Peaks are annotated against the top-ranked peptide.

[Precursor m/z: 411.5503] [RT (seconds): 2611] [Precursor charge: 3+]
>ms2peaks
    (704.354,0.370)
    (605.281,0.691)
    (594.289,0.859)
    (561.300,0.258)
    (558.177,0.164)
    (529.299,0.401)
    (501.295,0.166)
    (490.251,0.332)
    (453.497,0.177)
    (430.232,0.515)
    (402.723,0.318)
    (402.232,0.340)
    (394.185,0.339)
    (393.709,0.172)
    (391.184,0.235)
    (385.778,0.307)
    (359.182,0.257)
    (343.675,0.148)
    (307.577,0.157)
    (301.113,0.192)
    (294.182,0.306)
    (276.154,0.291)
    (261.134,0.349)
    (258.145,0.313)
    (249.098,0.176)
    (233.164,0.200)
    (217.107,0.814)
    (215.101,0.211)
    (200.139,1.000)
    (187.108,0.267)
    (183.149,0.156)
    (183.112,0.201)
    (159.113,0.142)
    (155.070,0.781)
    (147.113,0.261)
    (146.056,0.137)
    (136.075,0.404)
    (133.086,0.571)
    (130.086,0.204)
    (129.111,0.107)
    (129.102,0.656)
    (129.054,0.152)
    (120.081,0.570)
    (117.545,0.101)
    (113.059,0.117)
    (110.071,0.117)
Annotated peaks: y1 +K 147.113, y2 +E 276.154, y3 +D 391.184, y4 +V 490.251, y5 +D 605.281, y6 +V 704.354, b4 430.232, b5 +V 529.299, y1-H2O 129.102, y1-NH3 130.086, y2-H2O 258.145, y6-H2O++ 343.675
Proposed peptide: KSDVVVDVDEK
Certainty: near certain
Other contenders: none in contention
Modified residues: none | Chemical formula: C52H89N13O21 | Theoretical neutral mass: 1231.6296 Da | Mass error: -0.4 ppm | Matched intensity: 29% | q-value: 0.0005

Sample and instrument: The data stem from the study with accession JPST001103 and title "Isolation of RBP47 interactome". The specimen is from Arabidopsis thaliana. The sample: material: leaf; extract: anti-GFP immunoprecipitate, on-bead tryptic digest. Proteins were proteolysed with trypsin. Instrument = LTQ Orbitrap.